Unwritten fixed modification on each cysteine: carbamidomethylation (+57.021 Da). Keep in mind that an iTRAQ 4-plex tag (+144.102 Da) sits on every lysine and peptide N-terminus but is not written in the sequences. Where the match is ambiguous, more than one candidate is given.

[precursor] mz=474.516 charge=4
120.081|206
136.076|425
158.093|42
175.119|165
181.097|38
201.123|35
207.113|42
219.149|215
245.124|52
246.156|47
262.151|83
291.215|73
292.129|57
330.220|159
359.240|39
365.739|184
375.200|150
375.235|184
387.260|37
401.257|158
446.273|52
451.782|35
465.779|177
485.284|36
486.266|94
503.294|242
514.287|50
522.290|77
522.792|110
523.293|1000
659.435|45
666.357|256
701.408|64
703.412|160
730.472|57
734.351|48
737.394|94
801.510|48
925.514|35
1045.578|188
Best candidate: KLEAAEDIAYQLSR - high
Cleavages seen: 11 of 13
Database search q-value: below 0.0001
Measured neutral mass: 1894.035 Da
Fragment ions:
- imm Y, 136.076
- y1-NH3+, 158.093
- y1+, 175.119
- int. LS, 201.123
- y2-NH3+, 245.124
- y2+, 262.151
- int. YQ, 292.129
- b3++, 330.220
- b4++, 365.739
- y3+, 375.235
- b5++, 401.257
- b6++, 465.779
- y4-H2O+, 485.284
- y4-NH3+, 486.266
- y4+, 503.294
- b7-H2O++, 514.287
- b7++, 523.293
- b3+, 659.435
- y5+, 666.357
- b4+, 730.472
- y6+, 737.394
- b5+, 801.510
- b7+, 1045.578

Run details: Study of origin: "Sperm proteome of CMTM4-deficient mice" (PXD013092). Sample source (organism): Mus musculus. The sample: material: sperm; itraq mix: Cmtm4 knockout and wild type. Cleaved with trypsin. Instrument of acquisition: Q Exactive.